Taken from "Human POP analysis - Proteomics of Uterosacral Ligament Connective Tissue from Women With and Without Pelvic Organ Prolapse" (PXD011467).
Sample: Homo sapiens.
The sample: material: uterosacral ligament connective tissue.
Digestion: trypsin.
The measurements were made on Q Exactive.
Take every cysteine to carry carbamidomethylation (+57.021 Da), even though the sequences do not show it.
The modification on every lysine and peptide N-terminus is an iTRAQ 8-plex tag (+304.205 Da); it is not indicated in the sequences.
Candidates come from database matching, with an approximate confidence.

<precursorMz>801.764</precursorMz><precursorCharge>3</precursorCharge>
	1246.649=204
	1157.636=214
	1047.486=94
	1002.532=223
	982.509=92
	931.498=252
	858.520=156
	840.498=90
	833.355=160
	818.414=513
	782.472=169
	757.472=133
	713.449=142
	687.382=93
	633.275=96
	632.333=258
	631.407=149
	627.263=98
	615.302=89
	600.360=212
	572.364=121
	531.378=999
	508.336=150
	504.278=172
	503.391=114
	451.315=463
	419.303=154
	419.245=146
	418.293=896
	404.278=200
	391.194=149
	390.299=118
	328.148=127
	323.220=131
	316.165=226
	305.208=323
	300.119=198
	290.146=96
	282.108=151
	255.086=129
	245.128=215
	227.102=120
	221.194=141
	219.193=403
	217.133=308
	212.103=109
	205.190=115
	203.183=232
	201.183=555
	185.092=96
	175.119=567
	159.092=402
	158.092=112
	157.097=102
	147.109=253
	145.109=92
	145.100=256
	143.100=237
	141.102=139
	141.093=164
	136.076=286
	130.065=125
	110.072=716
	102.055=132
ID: LLPETPSDPFAIWQITDR, probability 0.99
Formula: C104[13C]7H171N26[15N]O32
Theoretical neutral mass: 2402.2789 Da
Bond coverage: 13 of 17
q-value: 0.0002
Neutral mass: 2402.270 Da
Peaks accounted for:
	1246.649=204 = y10
	1157.636=214 = b8
	1047.486=94 = none
	1002.532=223 = y8
	982.509=92 = none
	931.498=252 = y7
	858.520=156 = b5
	840.498=90 = b5-H2O
	833.355=160 = none
	818.414=513 = y6
	782.472=169 = none
	757.472=133 = b4
	713.449=142 = none
	687.382=93 = none
	633.275=96 = none
	632.333=258 = y5
	631.407=149 = none
	627.263=98 = int(PETPSD)
	615.302=89 = y5-NH3
	600.360=212 = none
	572.364=121 = none
	531.378=999 = b2
	508.336=150 = none
	504.278=172 = y4
	503.391=114 = a2
	451.315=463 = none
	419.303=154 = none
	419.245=146 = none
	418.293=896 = b1
	404.278=200 = none
	391.194=149 = y3
	390.299=118 = a1
	328.148=127 = int(PET)
	323.220=131 = none
	316.165=226 = int(PFA)
	305.208=323 = none
	300.119=198 = int(PSD)
	290.146=96 = y2
	282.108=151 = int(PSD-H2O)
	255.086=129 = none
	245.128=215 = int(PF)
	227.102=120 = int(PE)
	221.194=141 = none
	219.193=403 = none
	217.133=308 = int(PF-CO)
	212.103=109 = none
	205.190=115 = none
	203.183=232 = none
	201.183=555 = none
	185.092=96 = int(PS)
	175.119=567 = y1
	159.092=402 = imm. W
	158.092=112 = y1-NH3
	157.097=102 = int(PS-CO)
	147.109=253 = none
	145.109=92 = none
	145.100=256 = none
	143.100=237 = none
	141.102=139 = none
	141.093=164 = none
	136.076=286 = none
	130.065=125 = none
	110.072=716 = none
	102.055=132 = imm. E